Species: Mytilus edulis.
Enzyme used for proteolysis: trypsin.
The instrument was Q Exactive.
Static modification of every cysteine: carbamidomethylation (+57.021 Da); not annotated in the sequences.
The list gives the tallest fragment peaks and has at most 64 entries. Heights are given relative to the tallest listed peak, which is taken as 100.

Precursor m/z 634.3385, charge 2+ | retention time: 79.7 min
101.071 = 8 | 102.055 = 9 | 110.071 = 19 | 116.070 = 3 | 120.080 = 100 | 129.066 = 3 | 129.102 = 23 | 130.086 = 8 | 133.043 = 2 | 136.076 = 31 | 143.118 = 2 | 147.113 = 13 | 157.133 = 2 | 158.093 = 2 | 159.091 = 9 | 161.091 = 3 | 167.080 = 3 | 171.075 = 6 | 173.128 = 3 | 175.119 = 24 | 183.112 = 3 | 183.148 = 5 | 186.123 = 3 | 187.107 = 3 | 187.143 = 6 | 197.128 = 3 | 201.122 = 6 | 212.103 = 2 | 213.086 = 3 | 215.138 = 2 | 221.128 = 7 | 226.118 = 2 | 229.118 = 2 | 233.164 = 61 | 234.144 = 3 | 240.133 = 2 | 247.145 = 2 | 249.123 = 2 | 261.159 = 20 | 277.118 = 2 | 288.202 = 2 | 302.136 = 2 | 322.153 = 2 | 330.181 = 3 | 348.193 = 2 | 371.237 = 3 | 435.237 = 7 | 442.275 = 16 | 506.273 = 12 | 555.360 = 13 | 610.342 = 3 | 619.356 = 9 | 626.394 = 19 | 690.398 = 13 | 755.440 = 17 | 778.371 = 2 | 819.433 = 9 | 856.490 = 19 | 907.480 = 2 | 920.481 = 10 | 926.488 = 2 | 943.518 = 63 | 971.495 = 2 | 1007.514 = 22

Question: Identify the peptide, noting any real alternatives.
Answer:
#1 FLSTEAIAIM[Oxidation]R (secure)

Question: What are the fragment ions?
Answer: {"y1": 175.119, "y2": 322.153, "y3": 435.237, "y4": 506.273, "y5": 619.356, "y6": 690.398, "y7": 819.433, "y8": 920.481, "y9": 1007.514, "b2": 261.159, "b3": 348.193, "y1-NH3": 158.093, "y3-CH4SO": 371.237, "y4-CH4SO": 442.275, "y5-CH4SO": 555.360, "y6-CH4SO": 626.394, "y7-CH4SO": 755.440, "y8-CH4SO": 856.490, "y9-CH4SO": 943.518, "b3-H2O": 330.181, "a2": 233.164, "int(LS-CO)": 173.128, "int(LS-H2O)": 183.112, "int(LS)": 201.122, "imm E": 102.055, "imm F": 120.080}

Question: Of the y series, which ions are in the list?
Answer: y1, y2, y3, y4, y5, y6, y7, y8 and y9.

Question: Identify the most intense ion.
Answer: The m/z 120.080 peak is imm F, meaning the immonium ion of phenylalanine.

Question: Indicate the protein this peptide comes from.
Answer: protein kinase C (MEDL_14788, A0A8S3QU17), residues 787 to 797.